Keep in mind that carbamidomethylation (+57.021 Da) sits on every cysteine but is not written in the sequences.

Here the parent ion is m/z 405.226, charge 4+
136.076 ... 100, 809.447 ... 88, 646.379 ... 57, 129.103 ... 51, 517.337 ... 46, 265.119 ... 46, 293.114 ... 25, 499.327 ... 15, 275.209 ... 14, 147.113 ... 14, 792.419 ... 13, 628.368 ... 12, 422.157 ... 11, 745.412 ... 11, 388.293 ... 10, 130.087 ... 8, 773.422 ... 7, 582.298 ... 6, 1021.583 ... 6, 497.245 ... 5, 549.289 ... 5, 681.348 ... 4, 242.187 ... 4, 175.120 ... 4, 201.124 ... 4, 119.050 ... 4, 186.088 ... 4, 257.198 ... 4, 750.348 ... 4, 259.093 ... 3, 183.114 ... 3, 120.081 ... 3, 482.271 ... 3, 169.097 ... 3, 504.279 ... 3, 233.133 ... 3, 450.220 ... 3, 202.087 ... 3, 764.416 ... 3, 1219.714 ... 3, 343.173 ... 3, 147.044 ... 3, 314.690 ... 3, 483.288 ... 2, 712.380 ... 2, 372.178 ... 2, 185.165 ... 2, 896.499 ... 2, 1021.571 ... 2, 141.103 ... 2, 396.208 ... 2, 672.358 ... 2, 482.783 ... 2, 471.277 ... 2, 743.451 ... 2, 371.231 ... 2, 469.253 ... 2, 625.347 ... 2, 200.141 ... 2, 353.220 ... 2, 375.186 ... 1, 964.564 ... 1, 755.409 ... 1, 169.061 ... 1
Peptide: RGEPGKPAIAHTVER
Certainty: very likely, 90%
Modifications: none | Molecular formula: C69H116N24O21 | Calculated mass: 1616.8747 Da | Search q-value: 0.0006 | From protein: 2-C-methyl-D-erythritol 4-phosphate cytidylyltransferase (ispD, A0A7H8UGR0) | Position in protein: 143-157 | Measured neutral mass: 1616.875 Da
Peaks accounted for: 175.120 y1, 343.173 b3, 469.253 a5, 497.245 b5, 504.279 y4, 625.347 b6, 712.380 y6, 809.447 parent++, 896.499 y8

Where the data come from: Taxonomy: Enterobacter cloacae. Recorded for this sample: strain: ATCC 23355; material: cell lysate; extract: streptavidin enrichment of click-labelled proteins. Proteolytic enzyme: trypsin. The spectra were recorded on Q Exactive Plus. Fragment m/z values are singly charged equivalents where a charge could be assigned, and as recorded otherwise.